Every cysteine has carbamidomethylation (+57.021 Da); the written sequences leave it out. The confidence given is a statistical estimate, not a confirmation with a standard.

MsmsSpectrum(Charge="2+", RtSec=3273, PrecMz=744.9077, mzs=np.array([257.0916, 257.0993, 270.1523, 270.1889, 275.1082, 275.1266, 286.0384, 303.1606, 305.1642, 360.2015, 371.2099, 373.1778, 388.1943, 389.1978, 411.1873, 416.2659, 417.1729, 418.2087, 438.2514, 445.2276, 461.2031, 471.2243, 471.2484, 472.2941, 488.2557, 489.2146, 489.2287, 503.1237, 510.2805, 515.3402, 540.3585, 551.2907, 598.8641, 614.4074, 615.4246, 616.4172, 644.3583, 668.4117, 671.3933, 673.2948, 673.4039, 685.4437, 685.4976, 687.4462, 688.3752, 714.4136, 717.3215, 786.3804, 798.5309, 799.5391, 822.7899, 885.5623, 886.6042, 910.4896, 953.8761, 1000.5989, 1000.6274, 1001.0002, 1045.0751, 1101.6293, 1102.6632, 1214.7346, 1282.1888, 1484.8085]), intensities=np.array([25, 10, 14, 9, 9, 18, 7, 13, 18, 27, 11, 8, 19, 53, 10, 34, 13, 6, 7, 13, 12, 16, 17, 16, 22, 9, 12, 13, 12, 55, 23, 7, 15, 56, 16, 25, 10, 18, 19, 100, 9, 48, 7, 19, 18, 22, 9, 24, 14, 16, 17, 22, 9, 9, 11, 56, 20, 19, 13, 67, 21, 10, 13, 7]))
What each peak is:
y3 +LQR 416.27
y4 +V 515.34
y5 +V 614.41
y6 +A 685.44
y7 +L 798.53
y8 +S 885.56
y9 +D 1000.60
y10 +T 1101.63
y11 +I 1214.73
b2 +[Acetyl]-TM 275.11
b3 +I 388.19
y6-NH3 668.41
y11-H2O++ 598.86
b2-H2O 257.10
b4-H2O 471.22
b6-H2O 673.29
b7-H2O 786.38
a3 360.20
Possible sequences:
1. [Acetyl]-TMITDSLAVVLQR [very high, 99%]
Modifications: acetylation on the N-terminus
Calculated mass: 1487.8018 Da
Mass error: -0.6 ppm
Explained intensity: 47%
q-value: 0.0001
Source protein: Beta-galactosidase (lacZ, P00722)
Location: 2-14
Species: Escherichia coli

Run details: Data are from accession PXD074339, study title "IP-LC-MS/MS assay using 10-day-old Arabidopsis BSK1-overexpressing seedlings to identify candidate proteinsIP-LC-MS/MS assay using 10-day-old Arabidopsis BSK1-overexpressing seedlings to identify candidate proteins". Organism of origin: Arabidopsis thaliana. Peptides were produced with trypsin as the protease. Instrument used: timsTOF Pro. Fragmentation used: CID.